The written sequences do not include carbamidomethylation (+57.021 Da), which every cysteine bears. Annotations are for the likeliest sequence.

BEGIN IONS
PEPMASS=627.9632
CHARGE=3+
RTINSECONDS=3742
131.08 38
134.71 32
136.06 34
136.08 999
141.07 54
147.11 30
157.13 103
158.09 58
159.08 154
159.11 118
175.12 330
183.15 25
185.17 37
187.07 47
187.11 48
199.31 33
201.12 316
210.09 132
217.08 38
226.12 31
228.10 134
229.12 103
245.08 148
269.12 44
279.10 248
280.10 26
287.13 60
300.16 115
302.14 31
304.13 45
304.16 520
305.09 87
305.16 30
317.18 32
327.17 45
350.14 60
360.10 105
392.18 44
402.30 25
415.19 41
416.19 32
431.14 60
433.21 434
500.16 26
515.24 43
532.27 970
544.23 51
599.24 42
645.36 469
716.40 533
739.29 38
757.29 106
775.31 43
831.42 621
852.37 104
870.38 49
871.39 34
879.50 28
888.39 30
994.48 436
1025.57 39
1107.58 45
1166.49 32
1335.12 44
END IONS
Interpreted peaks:
131.08  a2
136.08  imm(Y)
141.07  b2-18
158.09  y1-17
159.08  b2
159.11  int SV-28
175.12  y1
187.07  int DA
187.11  int SV
201.12  int VE-28
217.08  int DE-28
228.10  b3-18
229.12  int VE
245.08  int DE
279.10  int YD
287.13  y2-17
300.16  int DAL
302.14  int SVD
304.16  y2
327.17  b4-18
350.14  int YDA
360.10  int DED
392.18  int LYD
415.19  y3-18
431.14  int DEDA
433.21  y3
515.24  y4-17
532.27  y4
645.36  y5
716.40  y6
757.29  b8-18
775.31  b8
831.42  y7
870.38  b9-18
888.39  b9
994.48  y8
1107.58  y9
1166.49  b11
Peptide candidates:
* GTSVDEDALYDALVEER (near certain)
Modified residues: none
Chemical formula: C79H124N20O33
Mass error: +2.0 ppm
Matched intensity: 87%
Protein: D-isomer specific 2-hydroxyacid dehydrogenase NAD-binding domain-containing protein (SMACR_09303, A0A8S8ZUD4)
Organism: Sordaria macrospora
Observed mass: 1880.868 Da

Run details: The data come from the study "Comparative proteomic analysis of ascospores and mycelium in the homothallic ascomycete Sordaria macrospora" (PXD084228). The sample derives from Sordaria macrospora. Mycelium (liquid SWG, 4 days) or ascospores (solid SWG, 9-12 days) ground in liquid nitrogen, lysed; 12% SDS-PAGE lanes cut into 6 slices, in-gel digestion, C18 STAGE tips; nanoLC C18 on Q Exactive HF, data-dependent top-10 HCD. Sample details: genotype: wild type; medium: SWG medium. Cleavage enzyme: trypsin. Spectra were recorded on Q Exactive HF using HCD fragmentation.